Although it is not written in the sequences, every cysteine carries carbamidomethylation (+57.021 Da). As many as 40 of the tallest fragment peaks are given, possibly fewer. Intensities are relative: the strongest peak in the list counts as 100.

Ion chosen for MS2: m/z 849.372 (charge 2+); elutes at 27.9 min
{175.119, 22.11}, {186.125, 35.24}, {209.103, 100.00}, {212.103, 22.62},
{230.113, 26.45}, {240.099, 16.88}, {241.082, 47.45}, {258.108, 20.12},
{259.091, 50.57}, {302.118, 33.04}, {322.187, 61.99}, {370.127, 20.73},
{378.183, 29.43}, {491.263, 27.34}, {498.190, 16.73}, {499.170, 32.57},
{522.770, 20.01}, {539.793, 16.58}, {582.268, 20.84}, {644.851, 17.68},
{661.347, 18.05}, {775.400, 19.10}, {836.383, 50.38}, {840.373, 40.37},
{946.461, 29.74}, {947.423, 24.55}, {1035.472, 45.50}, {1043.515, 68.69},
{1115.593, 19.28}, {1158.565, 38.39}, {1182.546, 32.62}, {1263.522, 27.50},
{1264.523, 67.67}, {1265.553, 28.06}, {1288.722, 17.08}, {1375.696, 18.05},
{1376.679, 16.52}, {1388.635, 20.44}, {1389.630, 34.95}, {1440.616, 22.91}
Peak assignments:
836.38  y7
241.08  b2-NH3
1035.47  y9
840.37  precursor-H2O++
1182.55  y10
499.17  b4-NH3
378.18  y3
491.26  y4
230.11  a2
947.42  y8-NH3
1440.62  y12
370.13  b3-NH3
258.11  b2
240.10  b2-H2O
498.19  b4-H2O
Shortlist:
* QEEEFAQSEELCAK (probable)
Chemical formula: C70H108N18O29S; Explained intensity: 36%; Cleavages seen: 6 of 13; Stretches of unproven order: Q1-E2, A6-Q7, S8-E10, C12-K14

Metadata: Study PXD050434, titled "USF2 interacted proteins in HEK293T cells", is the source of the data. Sample organism: Homo sapiens. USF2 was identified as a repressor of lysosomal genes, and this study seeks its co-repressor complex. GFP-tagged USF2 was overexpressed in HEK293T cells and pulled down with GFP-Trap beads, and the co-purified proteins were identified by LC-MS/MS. Sample details: strain: HEK293T; material: cells; genotype: overexpression of GFP-USF2; treatment: GFP-Trap pull-down (bait GFP-USF2); extract: GFP-Trap eluate. The protease here was trypsin. Spectra were acquired by HCD fragmentation; the instrument was Orbitrap Exploris 240.